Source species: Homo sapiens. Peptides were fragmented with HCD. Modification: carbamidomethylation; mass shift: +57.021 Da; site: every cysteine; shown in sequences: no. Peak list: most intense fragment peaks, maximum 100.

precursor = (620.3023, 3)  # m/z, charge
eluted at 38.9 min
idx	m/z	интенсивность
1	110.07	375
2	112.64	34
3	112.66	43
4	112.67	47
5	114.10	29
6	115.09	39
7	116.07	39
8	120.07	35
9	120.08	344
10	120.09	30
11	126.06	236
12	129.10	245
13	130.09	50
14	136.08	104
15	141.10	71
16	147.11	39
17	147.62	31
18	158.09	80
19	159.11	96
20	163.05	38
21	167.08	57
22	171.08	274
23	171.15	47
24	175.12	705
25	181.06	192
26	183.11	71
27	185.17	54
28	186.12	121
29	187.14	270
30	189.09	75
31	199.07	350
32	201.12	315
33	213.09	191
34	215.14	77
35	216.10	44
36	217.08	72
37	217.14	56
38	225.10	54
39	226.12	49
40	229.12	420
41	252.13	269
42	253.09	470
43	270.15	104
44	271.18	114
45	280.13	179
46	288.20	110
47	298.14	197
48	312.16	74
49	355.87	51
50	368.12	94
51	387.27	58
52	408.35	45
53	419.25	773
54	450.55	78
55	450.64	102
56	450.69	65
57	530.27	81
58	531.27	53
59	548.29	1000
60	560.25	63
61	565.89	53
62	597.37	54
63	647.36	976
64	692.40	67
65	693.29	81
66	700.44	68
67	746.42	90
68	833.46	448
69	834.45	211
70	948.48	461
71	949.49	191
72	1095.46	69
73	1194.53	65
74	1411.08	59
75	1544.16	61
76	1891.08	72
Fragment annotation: 548.29 = y4, 647.36 = y5, 419.25 = y3, 175.12 = y1, 253.09 = internal DH, 948.48 = y8, 833.46 = y7, 229.12 = internal VE, 110.07 = imm H, 199.07 = b2-H2O, 201.12 = internal VE-CO, 187.14 = internal TL-CO, 298.14 = b3-H2O, 271.18 = y2-NH3, 288.20 = y2, 368.12 = internal DHD, 746.42 = y6, 530.27 = y4-H2O, 158.09 = y1-NH3, 215.14 = internal TL, 189.09 = a2, 217.08 = b2, 1095.46 = b10-H2O, 1194.53 = b11-H2O, 225.10 = internal DH-CO, 531.27 = y4-NH3
Putative peptide: ESVETLDHDSVVEMIR
Confidence in the match: 99%
Calculated mass: 1857.8778 Da
Matched intensity: 62%
Backbone bonds with an ion: 9 of 15
Measured neutral mass: 1857.885 Da